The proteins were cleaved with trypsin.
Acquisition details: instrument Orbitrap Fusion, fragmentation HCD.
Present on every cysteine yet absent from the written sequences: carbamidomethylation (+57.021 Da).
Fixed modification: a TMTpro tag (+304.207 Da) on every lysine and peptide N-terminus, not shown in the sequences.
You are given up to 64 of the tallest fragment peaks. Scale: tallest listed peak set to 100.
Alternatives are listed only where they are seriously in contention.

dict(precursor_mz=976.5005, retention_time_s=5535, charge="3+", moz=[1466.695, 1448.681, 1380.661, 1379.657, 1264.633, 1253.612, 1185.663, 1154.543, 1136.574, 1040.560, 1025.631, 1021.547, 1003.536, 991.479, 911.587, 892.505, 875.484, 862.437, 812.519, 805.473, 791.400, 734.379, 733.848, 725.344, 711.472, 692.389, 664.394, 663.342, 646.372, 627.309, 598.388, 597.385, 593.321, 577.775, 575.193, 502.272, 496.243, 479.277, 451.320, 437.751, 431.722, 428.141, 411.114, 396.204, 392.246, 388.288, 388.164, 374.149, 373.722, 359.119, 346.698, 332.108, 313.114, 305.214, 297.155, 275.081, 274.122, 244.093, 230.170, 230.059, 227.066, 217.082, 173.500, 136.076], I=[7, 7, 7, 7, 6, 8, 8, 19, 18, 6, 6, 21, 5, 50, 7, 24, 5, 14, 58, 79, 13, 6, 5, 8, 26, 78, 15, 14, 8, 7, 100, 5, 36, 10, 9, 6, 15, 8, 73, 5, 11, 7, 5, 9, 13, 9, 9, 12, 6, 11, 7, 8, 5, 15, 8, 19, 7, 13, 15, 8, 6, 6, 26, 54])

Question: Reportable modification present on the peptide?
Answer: No modifications to list.

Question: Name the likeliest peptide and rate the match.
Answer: SSNVLSEDQDSYLCNVTLFK 99%

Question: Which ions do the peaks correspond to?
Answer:
451.320 → y1
598.388 → y2
711.472 → y3
812.519 → y4
911.587 → y5
1025.631 → y6
1185.663 → y7
392.246 → b1
479.277 → b2
593.321 → b3
692.389 → b4
805.473 → b5
892.505 → b6
1021.547 → b7
1136.574 → b8
1264.633 → b9
1379.657 → b10
1466.695 → b11
875.484 → b6-NH3
1003.536 → b7-H2O
1448.681 → b11-H2O
664.394 → a4
217.082 → int SE
244.093 → int DQ
274.122 → int LC
275.081 → int CN
332.108 → int SED
359.119 → int DQD
374.149 → int CNV
388.164 → int LCN
136.076 → imm Y
305.214 → intact tag
1380.661 → b10 M+1

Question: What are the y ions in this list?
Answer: y1, y2, y3, y4, y5, y6 and y7.

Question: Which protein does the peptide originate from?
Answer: V-type proton ATPase subunit C 1 (Atp6v1c1, Q5FVI6), residues 212 to 231 (other genes whose proteins hold it: 1).

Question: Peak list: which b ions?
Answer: b1, b2, b3, b4, b5, b6, b7, b8, b9, b10 and b11.